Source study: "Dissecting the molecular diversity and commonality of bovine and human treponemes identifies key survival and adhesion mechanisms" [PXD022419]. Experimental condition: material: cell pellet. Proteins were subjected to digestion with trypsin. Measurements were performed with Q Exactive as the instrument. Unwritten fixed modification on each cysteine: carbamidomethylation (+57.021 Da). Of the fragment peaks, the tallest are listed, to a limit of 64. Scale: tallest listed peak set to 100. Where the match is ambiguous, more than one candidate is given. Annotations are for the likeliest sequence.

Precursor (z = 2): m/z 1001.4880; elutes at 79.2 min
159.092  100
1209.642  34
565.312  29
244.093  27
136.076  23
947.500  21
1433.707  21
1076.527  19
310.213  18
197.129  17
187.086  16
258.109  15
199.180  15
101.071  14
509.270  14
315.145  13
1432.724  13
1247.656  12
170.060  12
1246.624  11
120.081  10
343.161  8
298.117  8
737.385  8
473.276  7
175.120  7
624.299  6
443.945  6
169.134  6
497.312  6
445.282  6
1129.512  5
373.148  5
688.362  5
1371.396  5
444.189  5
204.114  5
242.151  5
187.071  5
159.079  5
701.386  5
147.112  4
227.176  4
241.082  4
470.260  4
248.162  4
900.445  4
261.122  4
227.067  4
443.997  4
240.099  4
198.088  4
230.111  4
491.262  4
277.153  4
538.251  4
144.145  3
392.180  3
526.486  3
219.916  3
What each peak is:
147.112	y_1 +K
248.162	y_2 +T
509.270	y_4 +FN
624.299	y_5 +D
737.385	y_6 +L
900.445	y_7 +Y
1209.642	y_10 +PVL
187.071	b_2 +DA
373.148	b_3 +W
491.262	y_4-18
159.079	a_2
310.213	int PVL
392.180	int YLD
444.189	int WQE
473.276	int YPVL
701.386	int PVLYLD
101.071	imm. Q
120.081	imm. F
136.076	imm. Y
159.092	imm. W
Rank 1: DAWQEYPVLYLDFNTK, 99%
PTMs: none
Chemical formula: C95H132N20O28
Error: +4.7 ppm
Intensity explained: 43%
Backbone bonds with an ion: 9 of 15
Source protein: AAA-ATPase-like domain-containing protein (HMPREF9195_00984, A0AA87NUX5)
Protein positions: 88-103
Neutral mass: 2000.961 Da
Order not fixed by the main ion series: D1-A2, Q4-Y6, P7-L9, F13-N14